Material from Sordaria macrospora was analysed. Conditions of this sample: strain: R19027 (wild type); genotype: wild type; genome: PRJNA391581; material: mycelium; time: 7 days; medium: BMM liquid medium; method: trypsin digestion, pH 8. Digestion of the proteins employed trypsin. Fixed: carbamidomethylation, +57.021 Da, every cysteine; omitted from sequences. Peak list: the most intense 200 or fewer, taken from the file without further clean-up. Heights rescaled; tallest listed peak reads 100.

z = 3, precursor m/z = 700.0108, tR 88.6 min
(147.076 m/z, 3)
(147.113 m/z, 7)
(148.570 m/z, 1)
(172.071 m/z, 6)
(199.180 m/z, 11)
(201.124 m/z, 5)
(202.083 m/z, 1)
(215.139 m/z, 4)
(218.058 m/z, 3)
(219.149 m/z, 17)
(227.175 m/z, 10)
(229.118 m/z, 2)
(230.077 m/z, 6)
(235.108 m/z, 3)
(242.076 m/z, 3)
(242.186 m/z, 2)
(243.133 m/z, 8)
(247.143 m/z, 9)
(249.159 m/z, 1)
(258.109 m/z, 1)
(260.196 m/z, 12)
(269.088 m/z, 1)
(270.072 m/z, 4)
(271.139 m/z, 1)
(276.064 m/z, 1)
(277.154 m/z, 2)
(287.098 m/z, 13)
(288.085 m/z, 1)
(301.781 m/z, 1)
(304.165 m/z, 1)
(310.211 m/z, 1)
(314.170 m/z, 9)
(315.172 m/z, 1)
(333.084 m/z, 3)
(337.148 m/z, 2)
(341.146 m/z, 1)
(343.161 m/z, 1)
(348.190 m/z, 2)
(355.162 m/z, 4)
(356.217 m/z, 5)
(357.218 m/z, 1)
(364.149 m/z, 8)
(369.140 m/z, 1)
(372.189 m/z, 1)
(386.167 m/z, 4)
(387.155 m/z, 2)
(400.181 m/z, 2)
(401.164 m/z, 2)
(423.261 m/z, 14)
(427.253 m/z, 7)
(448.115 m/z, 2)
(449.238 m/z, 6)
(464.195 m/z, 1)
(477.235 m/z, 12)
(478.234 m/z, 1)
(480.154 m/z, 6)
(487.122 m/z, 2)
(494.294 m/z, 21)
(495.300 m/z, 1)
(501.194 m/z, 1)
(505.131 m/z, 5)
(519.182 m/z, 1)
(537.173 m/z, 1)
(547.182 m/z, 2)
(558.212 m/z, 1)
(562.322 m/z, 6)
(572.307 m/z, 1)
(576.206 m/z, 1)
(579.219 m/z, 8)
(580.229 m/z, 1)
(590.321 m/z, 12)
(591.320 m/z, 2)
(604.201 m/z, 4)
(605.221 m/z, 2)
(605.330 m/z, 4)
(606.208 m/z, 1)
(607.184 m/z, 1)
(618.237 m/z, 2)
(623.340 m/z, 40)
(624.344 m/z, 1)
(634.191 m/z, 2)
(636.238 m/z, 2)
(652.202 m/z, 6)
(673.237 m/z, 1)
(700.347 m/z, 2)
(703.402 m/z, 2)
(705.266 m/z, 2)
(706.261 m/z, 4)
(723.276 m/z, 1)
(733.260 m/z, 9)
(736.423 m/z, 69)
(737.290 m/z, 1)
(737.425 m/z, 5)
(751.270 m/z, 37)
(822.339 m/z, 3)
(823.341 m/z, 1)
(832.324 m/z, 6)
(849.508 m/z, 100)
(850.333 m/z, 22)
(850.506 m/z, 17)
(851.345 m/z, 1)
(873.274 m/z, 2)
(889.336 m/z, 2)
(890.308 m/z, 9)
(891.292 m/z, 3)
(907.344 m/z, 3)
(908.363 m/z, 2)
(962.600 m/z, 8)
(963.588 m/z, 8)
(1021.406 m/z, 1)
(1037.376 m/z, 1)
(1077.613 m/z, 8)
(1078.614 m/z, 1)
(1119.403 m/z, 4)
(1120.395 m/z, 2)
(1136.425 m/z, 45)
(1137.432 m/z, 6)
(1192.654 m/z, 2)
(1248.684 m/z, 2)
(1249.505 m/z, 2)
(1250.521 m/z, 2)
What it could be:
- VFGCDGDVGNDILIEAYLK 99%
Formula: C93H144N22O31S
Mass error: +0.8 ppm
Explained intensity: 83%
Bonds covered: 17 of 18
From protein: Minor extracellular protease vpr (SMACR_06677, A0A8S8ZWB8)
Protein positions: 234-252
Species: Sordaria macrospora
Residues the ladder does not order: V1-F2
Annotation:
- 147.113: y1
- 172.071: int. GN
- 199.180: int. IL-28
- 201.124: int. DI-28
- 202.083: int. ND-28
- 215.139: int. IE-28
- 218.058: int. GC
- 219.149: a2
- 227.175: int. IL
- 229.118: int. DI
- 230.077: int. ND
- 235.108: int. AY
- 242.186: y2-18
- 243.133: int. IE
- 247.143: b2
- 249.159: int. YL-28
- 260.196: y2
- 271.139: int. VGN
- 276.064: int. CD
- 277.154: int. YL
- 287.098: int. GND
- 304.165: b3
- 314.170: int. IEA
- 315.172: int. IEA 13C
- 333.084: int. GCD
- 343.161: int. NDI
- 348.190: int. AYL
- 356.217: int. LIE
- 357.218: int. LIE 13C
- 364.149: int. EAY
- 386.167: int. DVGN
- 400.181: int. GNDI
- 423.261: y3
- 427.253: int. LIEA
- 448.115: int. CDGD
- 464.195: b4
- 477.235: int. IEAY
- 478.234: int. IEAY 13C
- 480.154: int. FGCD
- 494.294: y4
- 495.300: y4 13C
- 579.219: b5
- 605.330: y5-18
- 618.237: b6-18
- 623.340: y5
- 624.344: y5 13C
- 636.238: b6
- 723.276: a7
- 733.260: b7-18
- 736.423: y6
- 737.425: y6 13C
- 751.270: b7
- 822.339: a8
- 823.341: a8 13C
- 832.324: b8-18
- 849.508: y7
- 850.333: b8
- 850.506: y7 13C
- 889.336: b9-18
- 907.344: b9
- 962.600: y8
- 1021.406: b10
- 1077.613: y9
- 1078.614: y9 13C
- 1119.403: b11-17
- 1136.425: b11
- 1137.432: b11 13C
- 1248.684: y11
- 1249.505: b12